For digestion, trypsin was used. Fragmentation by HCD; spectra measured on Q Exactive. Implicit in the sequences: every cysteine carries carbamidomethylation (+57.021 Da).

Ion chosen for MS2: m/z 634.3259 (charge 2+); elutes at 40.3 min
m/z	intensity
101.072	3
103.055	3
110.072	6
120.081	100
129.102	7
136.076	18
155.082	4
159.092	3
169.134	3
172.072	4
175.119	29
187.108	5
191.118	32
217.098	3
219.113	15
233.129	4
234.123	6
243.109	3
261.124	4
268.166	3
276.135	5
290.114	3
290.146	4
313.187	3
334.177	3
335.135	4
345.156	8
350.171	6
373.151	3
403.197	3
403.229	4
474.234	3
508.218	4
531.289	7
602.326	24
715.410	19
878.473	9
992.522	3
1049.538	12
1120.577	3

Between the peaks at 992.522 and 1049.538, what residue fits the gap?
Observed 57.016, residue mass 57.021, matched to glycine (G).

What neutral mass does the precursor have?
1266.637 Da, which is the difference m/z − 1.00728 multiplied by 2.

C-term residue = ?
Arginine (R)

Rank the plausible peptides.
#1 FAGNYLAQLDR 0.99

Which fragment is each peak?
{"imm(Q)": 101.072, "imm(F)": 120.081, "imm(Y)": 136.076, "internal GN": 172.072, "y1": 175.119, "a2": 191.118, "b2": 219.113, "internal AGN": 243.109, "b3": 276.135, "y2": 290.146, "internal LAQ": 313.187, "internal GNY": 335.135, "b4-NH3": 373.151, "y3": 403.229, "y4": 531.289, "y5": 602.326, "y6": 715.410, "y7": 878.473, "y8": 992.522, "y9": 1049.538, "y10": 1120.577}

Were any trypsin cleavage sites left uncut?
No site was missed.

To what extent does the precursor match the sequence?
The calculated value is m/z 634.3251, and the resulting error is +1.2 ppm.